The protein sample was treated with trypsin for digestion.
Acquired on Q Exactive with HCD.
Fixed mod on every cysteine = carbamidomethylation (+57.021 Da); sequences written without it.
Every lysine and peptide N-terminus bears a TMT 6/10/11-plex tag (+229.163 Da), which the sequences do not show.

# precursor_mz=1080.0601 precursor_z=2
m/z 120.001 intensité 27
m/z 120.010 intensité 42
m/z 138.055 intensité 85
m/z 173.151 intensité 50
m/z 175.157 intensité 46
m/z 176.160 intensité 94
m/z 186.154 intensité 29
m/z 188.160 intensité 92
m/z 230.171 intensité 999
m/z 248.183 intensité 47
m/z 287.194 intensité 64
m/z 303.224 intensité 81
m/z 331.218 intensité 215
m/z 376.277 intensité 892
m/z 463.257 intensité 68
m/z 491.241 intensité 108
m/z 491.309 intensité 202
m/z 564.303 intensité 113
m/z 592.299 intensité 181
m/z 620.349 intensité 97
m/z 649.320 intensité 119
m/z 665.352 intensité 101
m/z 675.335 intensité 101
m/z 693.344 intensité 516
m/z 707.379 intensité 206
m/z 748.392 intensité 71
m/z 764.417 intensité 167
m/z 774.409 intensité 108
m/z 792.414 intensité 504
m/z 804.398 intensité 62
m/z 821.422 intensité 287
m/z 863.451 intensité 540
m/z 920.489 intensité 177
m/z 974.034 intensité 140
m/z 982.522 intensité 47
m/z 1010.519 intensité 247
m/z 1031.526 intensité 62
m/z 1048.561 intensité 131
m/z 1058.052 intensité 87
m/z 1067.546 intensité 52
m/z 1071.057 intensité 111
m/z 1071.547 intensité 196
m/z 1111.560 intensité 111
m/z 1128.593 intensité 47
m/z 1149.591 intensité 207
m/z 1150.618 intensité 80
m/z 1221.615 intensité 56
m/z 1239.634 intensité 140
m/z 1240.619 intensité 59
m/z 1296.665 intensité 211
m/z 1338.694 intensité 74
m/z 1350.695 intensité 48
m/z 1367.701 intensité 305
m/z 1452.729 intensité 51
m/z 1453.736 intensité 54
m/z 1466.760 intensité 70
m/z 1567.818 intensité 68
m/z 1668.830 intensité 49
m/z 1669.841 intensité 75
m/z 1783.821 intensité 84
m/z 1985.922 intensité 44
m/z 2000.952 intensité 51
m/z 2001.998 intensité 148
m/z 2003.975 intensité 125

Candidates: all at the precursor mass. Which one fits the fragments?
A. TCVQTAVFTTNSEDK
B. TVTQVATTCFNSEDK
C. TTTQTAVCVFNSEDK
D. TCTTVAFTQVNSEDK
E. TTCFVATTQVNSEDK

The answer is D.

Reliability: 99%
Fragment assignments:
  230.171 cleaved tag
  303.224 a(1)
  331.218 b(1)
  376.277 y(1)
  463.257 a(2)
  491.309 y(2)
  564.303 a(3)
  592.299 b(3)
  620.349 y(3)
  665.352 a(4)
  675.335 b(4)-H2O
  693.344 b(4)
  707.379 y(4)
  764.417 a(5)
  774.409 b(5)-H2O
  792.414 b(5)
  804.398 y(5)-NH3
  821.422 y(5)
  863.451 b(6)
  920.489 y(6)
  982.522 a(7)
  1010.519 b(7)
  1031.526 y(7)-NH3
  1071.057 precursor-H2O++
  1071.547 precursor-NH3++
  1111.560 b(8)
  1149.591 y(8)
  1221.615 b(9)-H2O
  1239.634 b(9)
  1296.665 y(9)
  1338.694 b(10)
  1367.701 y(10)
  1452.729 b(11)
  1453.736 b(11) iso1
  1466.760 y(11)
  1567.818 y(12)
  1668.830 b(13)
  1669.841 b(13) iso1
  1783.821 b(14)